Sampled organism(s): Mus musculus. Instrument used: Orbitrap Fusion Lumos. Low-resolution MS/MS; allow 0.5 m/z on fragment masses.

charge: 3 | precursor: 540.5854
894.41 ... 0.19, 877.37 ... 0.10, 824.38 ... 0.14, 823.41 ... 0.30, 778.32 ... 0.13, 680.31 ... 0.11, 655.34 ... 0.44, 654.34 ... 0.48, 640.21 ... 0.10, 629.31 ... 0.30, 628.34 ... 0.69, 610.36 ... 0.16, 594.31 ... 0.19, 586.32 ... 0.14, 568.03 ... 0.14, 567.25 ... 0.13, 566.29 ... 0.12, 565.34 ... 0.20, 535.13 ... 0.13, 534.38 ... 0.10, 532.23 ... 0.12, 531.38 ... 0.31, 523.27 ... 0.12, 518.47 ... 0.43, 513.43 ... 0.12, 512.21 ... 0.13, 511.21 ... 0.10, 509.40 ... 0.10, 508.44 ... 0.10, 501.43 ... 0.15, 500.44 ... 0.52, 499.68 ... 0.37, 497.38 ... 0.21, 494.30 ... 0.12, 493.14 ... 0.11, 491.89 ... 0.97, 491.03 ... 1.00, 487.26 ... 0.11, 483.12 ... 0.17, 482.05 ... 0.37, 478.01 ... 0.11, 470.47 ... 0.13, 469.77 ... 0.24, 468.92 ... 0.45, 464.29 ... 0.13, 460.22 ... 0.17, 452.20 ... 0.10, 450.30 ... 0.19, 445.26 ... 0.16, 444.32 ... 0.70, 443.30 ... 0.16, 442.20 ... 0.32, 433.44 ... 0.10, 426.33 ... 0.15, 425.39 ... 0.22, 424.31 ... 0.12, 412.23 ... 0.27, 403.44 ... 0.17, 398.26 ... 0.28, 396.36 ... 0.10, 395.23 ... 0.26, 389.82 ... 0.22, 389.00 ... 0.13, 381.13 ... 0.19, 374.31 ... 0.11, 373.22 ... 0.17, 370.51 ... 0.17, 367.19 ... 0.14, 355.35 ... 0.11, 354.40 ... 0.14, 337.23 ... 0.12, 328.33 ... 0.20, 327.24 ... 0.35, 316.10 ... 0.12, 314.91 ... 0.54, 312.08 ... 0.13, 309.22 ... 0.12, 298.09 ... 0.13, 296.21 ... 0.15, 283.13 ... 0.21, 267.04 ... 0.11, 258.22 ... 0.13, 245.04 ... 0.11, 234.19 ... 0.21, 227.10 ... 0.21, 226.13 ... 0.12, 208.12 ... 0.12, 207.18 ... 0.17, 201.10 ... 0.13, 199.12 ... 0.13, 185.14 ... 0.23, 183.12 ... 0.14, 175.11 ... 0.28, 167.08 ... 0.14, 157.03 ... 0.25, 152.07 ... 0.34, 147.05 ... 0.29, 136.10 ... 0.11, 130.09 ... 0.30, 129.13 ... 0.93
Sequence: KPGNNEGS[+79.9663]GAPSPLSK
How sure: 98%
Calculated mass: 1618.7352 Da | Error: -0.5 ppm | Backbone bonds with an ion: 9 of 15 | From protein: Clathrin coat assembly protein AP180 (Snap91, Q61548) | Protein positions: 289-304
What each peak is:
147.05,y1
234.19,y2
444.32,y4
531.38,y5
628.34,y6
314.91,y6++
491.03,y10++
226.13,b2
283.13,b3
511.21,b5
640.21,b6
129.13,y1-H2O
445.26,y4 isotope
532.23,y5 isotope
629.31,y6 isotope